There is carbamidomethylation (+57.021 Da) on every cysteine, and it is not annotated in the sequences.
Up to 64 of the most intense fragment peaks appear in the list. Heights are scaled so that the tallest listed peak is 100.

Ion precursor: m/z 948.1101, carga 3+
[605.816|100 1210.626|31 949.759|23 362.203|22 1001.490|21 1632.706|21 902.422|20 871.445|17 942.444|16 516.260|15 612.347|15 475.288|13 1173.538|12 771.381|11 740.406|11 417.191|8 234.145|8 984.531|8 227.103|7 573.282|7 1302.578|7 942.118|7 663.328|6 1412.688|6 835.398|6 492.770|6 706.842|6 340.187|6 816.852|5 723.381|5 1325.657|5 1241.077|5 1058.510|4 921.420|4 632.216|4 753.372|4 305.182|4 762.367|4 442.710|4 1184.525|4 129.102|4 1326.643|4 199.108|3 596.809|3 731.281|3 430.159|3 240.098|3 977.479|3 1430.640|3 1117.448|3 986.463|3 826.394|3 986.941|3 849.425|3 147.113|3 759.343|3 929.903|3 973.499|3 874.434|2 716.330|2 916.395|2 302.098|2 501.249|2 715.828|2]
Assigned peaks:
147.113  y1
234.145  y2
305.182  y3
362.203  y4
475.288  y5
612.347  y6
740.406  y7
871.445  y8
984.531  y9
492.770  y9(2+)
1210.626  y11
605.816  y11(2+)
1325.657  y12
663.328  y12(2+)
1412.688  y13
706.842  y13(2+)
835.398  y15(2+)
921.420  y17(2+)
417.191  b3
516.260  b4
573.282  b5
771.381  b7
902.422  b8
1001.490  b9
501.249  b9(2+)
1058.510  b10
1173.538  b11
1302.578  b12
1430.640  b13
715.828  b13(2+)
759.343  b14(2+)
1632.706  b15
816.852  b15(2+)
929.903  b17(2+)
1184.525  b21(2+)
129.102  y1-H2O
723.381  y7-NH3
596.809  y11-H2O(2+)
762.367  y14-NH3(2+)
826.394  y15-H2O(2+)
753.372  b7-H2O
442.710  b8-H2O(2+)
874.434  a8
973.499  a9
942.444  p-NH3(3+)
199.108  int(PT)
227.103  int(PE)
302.098  int(GDE)
340.187  int(PEL)
430.159  int(GDEQ)
716.330  b13(2+) isotope
Top candidate: RMEVGPTMVGDEQSDPELMQHLGASK - 99%
Molecular formula: C117H192N34O42S3 | Theoretical neutral mass: 2841.3095 Da | Mass error: -0.4 ppm | Share of listed intensity explained: 88% | Bonds covered: 21 of 25 | Species: Homo sapiens | Order not fixed by the main ion series: R1-E3, P6-T7, P16-E17

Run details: Derived from Homo sapiens. MS2 fragmentation method: HCD.